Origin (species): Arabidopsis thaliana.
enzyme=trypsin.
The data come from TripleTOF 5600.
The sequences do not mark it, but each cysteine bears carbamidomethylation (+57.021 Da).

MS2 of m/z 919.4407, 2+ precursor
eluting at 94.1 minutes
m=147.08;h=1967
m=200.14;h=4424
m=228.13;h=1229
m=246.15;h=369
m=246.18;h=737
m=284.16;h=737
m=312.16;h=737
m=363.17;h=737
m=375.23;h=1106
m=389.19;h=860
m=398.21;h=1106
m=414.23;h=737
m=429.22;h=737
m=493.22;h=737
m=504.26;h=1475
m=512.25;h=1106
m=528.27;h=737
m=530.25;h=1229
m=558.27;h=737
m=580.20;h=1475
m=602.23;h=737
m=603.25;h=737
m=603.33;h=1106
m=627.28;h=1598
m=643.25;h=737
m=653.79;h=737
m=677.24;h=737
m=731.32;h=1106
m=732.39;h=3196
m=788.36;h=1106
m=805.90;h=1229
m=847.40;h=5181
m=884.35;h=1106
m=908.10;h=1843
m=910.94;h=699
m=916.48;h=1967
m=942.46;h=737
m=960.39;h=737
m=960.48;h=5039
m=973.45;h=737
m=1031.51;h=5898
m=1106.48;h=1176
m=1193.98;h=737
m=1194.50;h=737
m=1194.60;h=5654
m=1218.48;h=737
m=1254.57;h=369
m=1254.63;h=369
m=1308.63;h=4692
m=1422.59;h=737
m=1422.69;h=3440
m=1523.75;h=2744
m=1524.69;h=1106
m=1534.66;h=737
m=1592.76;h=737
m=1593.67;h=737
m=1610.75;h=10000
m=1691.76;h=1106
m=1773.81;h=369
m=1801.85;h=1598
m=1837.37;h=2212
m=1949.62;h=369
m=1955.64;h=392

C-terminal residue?
Lysine, symbol K.

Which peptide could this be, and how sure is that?
NISTNNYALDEVEEVK, almost certain

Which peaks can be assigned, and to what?
200.14 a2 | 228.13 b2 | 246.18 y2 | 375.23 y3 | 398.21 b4-H2O | 504.26 y4 | 512.25 b5-H2O | 530.25 b5 | 603.33 y5 | 627.28 b6-NH3 | 732.39 y6 | 847.40 y7 | 910.94 parent-NH3(2+) | 942.46 y8-H2O | 960.48 y8 | 1031.51 y9 | 1194.60 y10 | 1308.63 y11 | 1422.69 y12 | 1523.75 y13 | 1592.76 y14-H2O | 1610.75 y14 | 1691.76 b15

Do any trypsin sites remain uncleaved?
No, none.

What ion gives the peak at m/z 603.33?
The identity of the m/z 603.33 peak is y5: the last 5 residues (VEEVK), charge 1+.

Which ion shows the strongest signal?
Peak at m/z 1610.75, assigned y14: the last 14 residues (STNNYALDEVEEVK), charge 1+.

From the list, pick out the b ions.
b2, b5 and b15.